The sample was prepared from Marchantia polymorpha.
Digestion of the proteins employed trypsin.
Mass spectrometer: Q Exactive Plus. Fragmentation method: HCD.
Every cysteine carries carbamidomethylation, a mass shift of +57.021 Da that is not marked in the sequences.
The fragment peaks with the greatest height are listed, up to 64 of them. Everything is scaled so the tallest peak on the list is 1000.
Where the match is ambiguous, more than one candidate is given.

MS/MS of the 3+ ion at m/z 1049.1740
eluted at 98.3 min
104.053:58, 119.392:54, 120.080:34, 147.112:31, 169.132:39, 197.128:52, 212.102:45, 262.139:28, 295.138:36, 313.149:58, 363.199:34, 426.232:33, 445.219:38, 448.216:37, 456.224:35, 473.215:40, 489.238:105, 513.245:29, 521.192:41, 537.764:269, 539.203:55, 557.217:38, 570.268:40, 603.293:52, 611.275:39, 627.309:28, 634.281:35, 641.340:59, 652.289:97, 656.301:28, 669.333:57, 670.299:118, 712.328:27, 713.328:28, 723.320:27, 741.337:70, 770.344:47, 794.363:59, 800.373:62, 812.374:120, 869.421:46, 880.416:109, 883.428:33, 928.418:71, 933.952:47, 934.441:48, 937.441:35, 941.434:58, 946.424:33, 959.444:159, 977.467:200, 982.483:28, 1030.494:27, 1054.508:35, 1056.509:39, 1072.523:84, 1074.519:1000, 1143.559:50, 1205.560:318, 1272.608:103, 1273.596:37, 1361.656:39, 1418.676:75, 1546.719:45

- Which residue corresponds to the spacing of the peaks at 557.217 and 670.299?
  Observed difference: 113.082. Matching residue: leucine or isoleucine (L/I). Residue mass: 113.084.

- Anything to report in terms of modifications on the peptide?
  No, none to report.

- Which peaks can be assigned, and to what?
  - y(1)+, 147.11
- y(2)+, 262.14
- y(3)+, 448.22
- y(4)+, 611.28
- y(5)+, 712.33
- y(7)+, 880.42
- y(8)+, 977.47
- y(8)++, 489.24
- y(9)+, 1074.52
- y(9)++, 537.76
- y(10)+, 1205.56
- y(12)+, 1361.66
- y(13)+, 1418.68
- y(15)+, 1546.72
- y(18)++, 937.44
- b(5)+, 557.22
- b(6)+, 670.30
- b(7)+, 741.34
- b(8)+, 812.37
- b(9)+, 959.44
- b(10)+, 1072.52
- b(11)+, 1143.56
- b(12)+, 1272.61
- y(9)-H2O+, 1056.51
- b(5)-H2O+, 539.20
- b(6)-H2O+, 652.29
- b(7)-H2O+, 723.32
- b(8)-H2O+, 794.36
- b(9)-H2O+, 941.43
- b(10)-H2O+, 1054.51
- internal-PV-CO, 169.13
- internal-PV, 197.13
- internal-PN, 212.10
- internal-PNT-H2O, 295.14
- internal-PNT, 313.15
- internal-PPPA, 363.20
- internal-PNTI, 426.23
- internal-PVMGA, 456.22
- internal-PVMGAG, 513.25
- internal-PPPATY, 627.31
- imm. M, 104.05
- imm. F, 120.08

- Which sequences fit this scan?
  {"EDPNTIAAFIAEPVMGAGGVMPPPATYWDK": "99%"}

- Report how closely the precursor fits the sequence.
  Computed m/z 1049.1718, giving +2.1 ppm error.

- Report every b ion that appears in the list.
  b5, b6, b7, b8, b9, b10, b11 and b12.

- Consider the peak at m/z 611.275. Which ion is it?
  mz=611.275; ion=y(4)+; description=the last 4 residues (YWDK), charge 1+